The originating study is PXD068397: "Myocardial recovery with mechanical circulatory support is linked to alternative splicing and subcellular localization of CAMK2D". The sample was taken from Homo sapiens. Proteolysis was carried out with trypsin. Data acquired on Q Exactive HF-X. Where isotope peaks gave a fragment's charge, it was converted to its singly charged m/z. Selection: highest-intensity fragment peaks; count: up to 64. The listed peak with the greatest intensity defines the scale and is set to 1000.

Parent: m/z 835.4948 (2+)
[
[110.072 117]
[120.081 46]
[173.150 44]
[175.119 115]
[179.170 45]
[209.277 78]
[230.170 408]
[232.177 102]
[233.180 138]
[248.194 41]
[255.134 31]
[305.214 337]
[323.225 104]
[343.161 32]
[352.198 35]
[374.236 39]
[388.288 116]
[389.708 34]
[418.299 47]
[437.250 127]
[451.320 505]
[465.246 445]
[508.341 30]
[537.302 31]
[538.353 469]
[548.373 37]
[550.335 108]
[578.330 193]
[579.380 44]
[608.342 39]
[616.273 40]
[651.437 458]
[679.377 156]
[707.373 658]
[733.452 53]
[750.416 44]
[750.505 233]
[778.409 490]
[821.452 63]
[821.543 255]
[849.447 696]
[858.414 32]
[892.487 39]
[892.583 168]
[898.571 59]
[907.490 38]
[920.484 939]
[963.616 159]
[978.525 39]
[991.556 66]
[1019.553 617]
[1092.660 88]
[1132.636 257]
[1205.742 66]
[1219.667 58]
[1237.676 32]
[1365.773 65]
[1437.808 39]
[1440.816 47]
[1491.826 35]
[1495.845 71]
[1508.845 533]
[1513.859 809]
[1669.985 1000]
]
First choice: [+304.2071]-C[+57.0215]LEAAAVLSK[+304.2071] (confident)
Formula: C61[13C]14H130N14[15N]4O21S
Intensity explained: 71%
Bond coverage: 9 of 9
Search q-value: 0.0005
Protein: Pyruvate dehydrogenase E1 component subunit beta, mitochondrial (PDHB, P11177)
Protein positions: 249-258
Observed mass: 1668.975 Da
Peptide ends: one end was not made by the enzyme
Explained peaks:
[
[110.072 117] ?
[120.081 46] ?
[173.150 44] ?
[175.119 115] ?
[179.170 45] ?
[209.277 78] ?
[230.170 408] ?
[232.177 102] ?
[233.180 138] ?
[248.194 41] ?
[255.134 31] ?
[305.214 337] intact tag
[323.225 104] ?
[343.161 32] internal EAAA
[352.198 35] ?
[374.236 39] ?
[388.288 116] ?
[389.708 34] ?
[418.299 47] ?
[437.250 127] a1
[451.320 505] y1
[465.246 445] b1
[508.341 30] ?
[537.302 31] ?
[538.353 469] y2
[548.373 37] ?
[550.335 108] a2
[578.330 193] b2
[579.380 44] ?
[608.342 39] ?
[616.273 40] ?
[651.437 458] y3
[679.377 156] a3
[707.373 658] b3
[733.452 53] ?
[750.416 44] a4
[750.505 233] y4
[778.409 490] b4
[821.452 63] a5
[821.543 255] y5
[849.447 696] b5
[858.414 32] ?
[892.487 39] a6
[892.583 168] y6
[898.571 59] ?
[907.490 38] ?
[920.484 939] b6
[963.616 159] y7
[978.525 39] ?
[991.556 66] a7
[1019.553 617] b7
[1092.660 88] y8
[1132.636 257] b8
[1205.742 66] y9
[1219.667 58] b9
[1237.676 32] ?
[1365.773 65] ?
[1437.808 39] ?
[1440.816 47] ?
[1491.826 35] ?
[1495.845 71] ?
[1508.845 533] ?
[1513.859 809] ?
[1669.985 1000] prec
]